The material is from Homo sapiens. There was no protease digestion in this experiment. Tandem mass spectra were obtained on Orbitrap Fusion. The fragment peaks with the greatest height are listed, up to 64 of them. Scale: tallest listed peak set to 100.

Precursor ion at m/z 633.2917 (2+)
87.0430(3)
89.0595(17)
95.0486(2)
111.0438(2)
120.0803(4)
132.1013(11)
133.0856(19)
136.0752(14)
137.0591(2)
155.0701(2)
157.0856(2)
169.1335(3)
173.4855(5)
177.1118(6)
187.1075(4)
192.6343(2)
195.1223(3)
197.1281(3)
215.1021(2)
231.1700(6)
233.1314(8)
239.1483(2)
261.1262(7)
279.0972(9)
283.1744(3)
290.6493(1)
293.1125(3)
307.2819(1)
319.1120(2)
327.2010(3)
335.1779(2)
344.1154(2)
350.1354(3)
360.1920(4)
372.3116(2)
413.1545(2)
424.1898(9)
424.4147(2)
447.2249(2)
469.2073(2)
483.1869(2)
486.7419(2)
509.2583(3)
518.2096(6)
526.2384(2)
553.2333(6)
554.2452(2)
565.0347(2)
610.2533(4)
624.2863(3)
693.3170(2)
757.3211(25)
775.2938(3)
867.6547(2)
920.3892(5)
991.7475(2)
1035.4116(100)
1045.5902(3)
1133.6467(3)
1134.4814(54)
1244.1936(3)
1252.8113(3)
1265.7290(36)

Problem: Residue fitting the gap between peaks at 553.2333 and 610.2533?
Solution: The residue matching the gap of 57.0200 is glycine (G), residue mass 57.0215.

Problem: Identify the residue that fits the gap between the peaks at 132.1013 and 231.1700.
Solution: The two peaks differ by 99.0687; this matches valine (V), residue mass 99.0684.

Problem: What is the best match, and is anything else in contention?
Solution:
#1 M[Oxidation]LYEGFYDVL: 0.99

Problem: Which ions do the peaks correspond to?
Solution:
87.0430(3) unassigned
89.0595(17) unassigned
95.0486(2) unassigned
111.0438(2) unassigned
120.0803(4) F immonium
132.1013(11) y1
133.0856(19) unassigned
136.0752(14) Y immonium
137.0591(2) unassigned
155.0701(2) unassigned
157.0856(2) unassigned
169.1335(3) unassigned
173.4855(5) unassigned
177.1118(6) unassigned
187.1075(4) internal DV-CO
192.6343(2) unassigned
195.1223(3) unassigned
197.1281(3) b2-CH4SO
215.1021(2) internal DV
231.1700(6) y2
233.1314(8) a2
239.1483(2) unassigned
261.1262(7) b2
279.0972(9) internal YD
283.1744(3) unassigned
290.6493(1) unassigned
293.1125(3) internal YE
307.2819(1) unassigned
319.1120(2) unassigned
327.2010(3) unassigned
335.1779(2) unassigned
344.1154(2) unassigned
350.1354(3) internal YEG
360.1920(4) b3-CH4SO
372.3116(2) unassigned
413.1545(2) unassigned
424.1898(9) b3
424.4147(2) unassigned
447.2249(2) unassigned
469.2073(2) unassigned
483.1869(2) internal GFYD
486.7419(2) unassigned
509.2583(3) y4
518.2096(6) unassigned
526.2384(2) unassigned
553.2333(6) b4
554.2452(2) unassigned
565.0347(2) unassigned
610.2533(4) b5
624.2863(3) precursor-H2O++
693.3170(2) unassigned
757.3211(25) b6
775.2938(3) unassigned
867.6547(2) unassigned
920.3892(5) b7
991.7475(2) unassigned
1035.4116(100) b8
1045.5902(3) unassigned
1133.6467(3) unassigned
1134.4814(54) b9
1244.1936(3) unassigned
1252.8113(3) unassigned
1265.7290(36) unassigned

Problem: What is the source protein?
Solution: Fanconi anemia group I protein (FANCI, Q9NVI1), residues 604 to 613.